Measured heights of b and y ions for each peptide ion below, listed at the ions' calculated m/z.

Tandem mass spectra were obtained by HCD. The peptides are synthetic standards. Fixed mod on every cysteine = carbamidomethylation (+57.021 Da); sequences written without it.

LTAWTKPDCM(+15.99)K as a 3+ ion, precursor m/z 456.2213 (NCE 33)
147.113 0.559 (y1)
215.139 1.000 (b2)
294.148 0.350 (y2)
457.243 0.094 (b8(2+))

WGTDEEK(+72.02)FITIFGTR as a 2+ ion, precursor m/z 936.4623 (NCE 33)
175.119 0.937 (y1)
244.108 0.185 (b2)
276.167 0.092 (y2)
333.188 0.210 (y3)
460.183 0.100 (b4)
480.257 0.145 (y4)
593.341 0.221 (y5)
694.388 0.928 (y6)
807.472 0.458 (y7)
954.541 1.000 (y8)
1154.657 0.487 (y9)
1283.699 0.323 (y10)
1412.742 0.250 (y11)
1527.769 0.137 (y12)
1685.838 0.127 (y14)

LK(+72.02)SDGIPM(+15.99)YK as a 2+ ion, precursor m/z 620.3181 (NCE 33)
147.113 0.237 (y1)
310.176 0.078 (y2)
314.207 0.284 (b2)
401.239 0.051 (b3)
457.212 0.050 (y3)
516.266 0.014 (b4)
554.264 1.000 (y4)
563.776 0.027 (y9(2+))
573.288 0.050 (b5)
667.348 0.016 (y5)
686.372 0.016 (b6)
724.370 0.116 (y6)
839.397 0.096 (y7)
926.429 0.571 (y8)
1126.545 0.055 (y9)